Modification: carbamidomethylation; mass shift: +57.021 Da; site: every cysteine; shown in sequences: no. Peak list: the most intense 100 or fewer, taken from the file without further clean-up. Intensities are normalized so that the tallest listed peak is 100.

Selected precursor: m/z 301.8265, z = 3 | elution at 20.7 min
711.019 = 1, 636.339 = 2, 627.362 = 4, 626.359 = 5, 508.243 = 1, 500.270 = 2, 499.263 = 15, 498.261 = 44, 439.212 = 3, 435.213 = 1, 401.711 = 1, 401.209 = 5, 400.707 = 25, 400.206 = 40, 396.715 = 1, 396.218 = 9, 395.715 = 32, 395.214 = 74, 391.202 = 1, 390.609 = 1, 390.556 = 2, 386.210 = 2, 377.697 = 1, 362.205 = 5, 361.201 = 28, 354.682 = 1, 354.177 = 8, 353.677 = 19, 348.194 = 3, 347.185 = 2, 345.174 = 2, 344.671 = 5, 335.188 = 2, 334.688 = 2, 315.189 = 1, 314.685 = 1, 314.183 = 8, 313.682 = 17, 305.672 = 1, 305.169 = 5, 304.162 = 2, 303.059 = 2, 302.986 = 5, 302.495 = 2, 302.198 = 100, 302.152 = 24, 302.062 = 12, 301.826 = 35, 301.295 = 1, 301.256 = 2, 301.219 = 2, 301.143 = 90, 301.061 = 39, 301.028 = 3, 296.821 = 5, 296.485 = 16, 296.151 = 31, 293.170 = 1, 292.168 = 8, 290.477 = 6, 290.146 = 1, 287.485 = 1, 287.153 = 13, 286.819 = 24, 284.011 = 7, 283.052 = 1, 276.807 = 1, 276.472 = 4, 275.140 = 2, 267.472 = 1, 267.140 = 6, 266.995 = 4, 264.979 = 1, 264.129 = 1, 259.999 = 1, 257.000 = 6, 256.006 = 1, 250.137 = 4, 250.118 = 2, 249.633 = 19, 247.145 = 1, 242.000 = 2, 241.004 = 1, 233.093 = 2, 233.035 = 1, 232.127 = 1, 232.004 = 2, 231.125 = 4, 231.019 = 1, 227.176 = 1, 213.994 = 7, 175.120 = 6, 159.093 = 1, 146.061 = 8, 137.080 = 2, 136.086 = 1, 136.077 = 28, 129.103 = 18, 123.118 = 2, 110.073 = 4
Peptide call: NYKHWR
Match confidence: near certain
Competing matches: none
Modifications: none | Chemical formula: C42H58N14O9 | Calculated mass: 902.4511 Da | Mass error: +7.2 ppm | Protein's organism: Homo sapiens | Observed mass: 902.458 Da | Order not fixed by the main ion series: none
Interpreted peaks: 395.214 = y5++, 498.261 = y3+, 301.826 = precursor+++, 395.715 = y5++ M+1, 296.151 = precursor-NH3+++, 361.201 = y2+, 136.077 = immonium Y, 249.633 = y3++, 313.682 = y4++, 296.485 = precursor-NH3+++ M+1, 499.263 = y3+ M+1, 396.218 = y5++ M+2, 314.183 = y4++ M+1, 292.168 = int. YK, 175.120 = y1+, 626.359 = y4+, 362.205 = y2+ M+1, 305.169 = y4-NH3++, 296.821 = precursor-NH3+++ M+2, 110.073 = immonium H, 627.362 = y4+ M+1, 250.137 = y3++ M+1, 500.270 = y3+ M+2, 250.118 = a2+, 137.080 = immonium Y M+1, 159.093 = immonium W, 293.170 = int. YK M+1, 305.672 = y4-NH3++ M+1, 314.685 = y4++ M+2

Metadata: The sample was obtained from Homo sapiens. The protease here was trypsin. The fragments were produced by HCD.